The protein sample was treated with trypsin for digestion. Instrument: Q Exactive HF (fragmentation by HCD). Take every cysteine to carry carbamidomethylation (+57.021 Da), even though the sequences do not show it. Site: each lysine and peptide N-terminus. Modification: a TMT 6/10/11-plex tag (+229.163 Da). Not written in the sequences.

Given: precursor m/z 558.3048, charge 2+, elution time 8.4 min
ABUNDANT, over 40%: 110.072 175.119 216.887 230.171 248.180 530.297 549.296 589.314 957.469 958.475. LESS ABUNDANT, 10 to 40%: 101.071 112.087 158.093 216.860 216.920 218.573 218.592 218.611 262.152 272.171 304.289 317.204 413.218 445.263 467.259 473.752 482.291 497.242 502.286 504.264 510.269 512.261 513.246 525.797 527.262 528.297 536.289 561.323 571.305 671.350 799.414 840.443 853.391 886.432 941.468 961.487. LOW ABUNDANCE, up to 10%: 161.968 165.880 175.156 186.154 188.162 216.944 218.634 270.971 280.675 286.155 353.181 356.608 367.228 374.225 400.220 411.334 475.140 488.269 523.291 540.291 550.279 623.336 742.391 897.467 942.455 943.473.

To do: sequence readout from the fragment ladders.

Precursor (2+) at m/z 558.3048: neutral mass 1114.595 Da.

For the y series, read from the C-terminus and start from water plus a proton (19.018):
y1 175.119: +156.101 = R
y 671.350: +496.231 = a gap (residues unknown)
y 742.391: +71.041 = A
y 799.414: +57.023 = G
Mass difference, last y ion to MH+: 316.19 = S with the terminal +229.16

b series from the N-terminal end, starting value H+ (1.007):
b1 317.204: +316.197 = S with the terminal +229.16
b2 374.225: +57.021 = G
b3 445.263: +71.038 = A
b4 502.286: +57.023 = G
b5 589.314: +87.028 = S
b 840.443: +251.129 = a gap (residues unknown)
MH+ - H2O - last b ion: 257.15 = possibly R + T (order not shown)

Joining the ladders at b 840.443 and y 175.119: 101.05 = T

Reading, N- to C-terminus: SGAGS(251.129 Da)TR (unresolved stretches are given as masses).

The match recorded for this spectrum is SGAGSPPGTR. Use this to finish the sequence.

Gap 251.129 -> PPG (251.127)
Calculated mass 1114.593 Da; observed 1114.595 Da.

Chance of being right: 99%
Interpreted peaks: y1 175.119, y7 671.350, y8 742.391, y9 799.414, b1 317.204, b2 374.225, b3 445.263, b4 502.286, b5 589.314, b8 840.443, y1-NH3 158.093, y4-NH3 413.218, y5-NH3 510.269, b5-H2O 571.305, a5 561.323, precursor-H2O++ 549.296, internal PPGT 353.181, immonium R-NH3 112.087, intact tag 230.171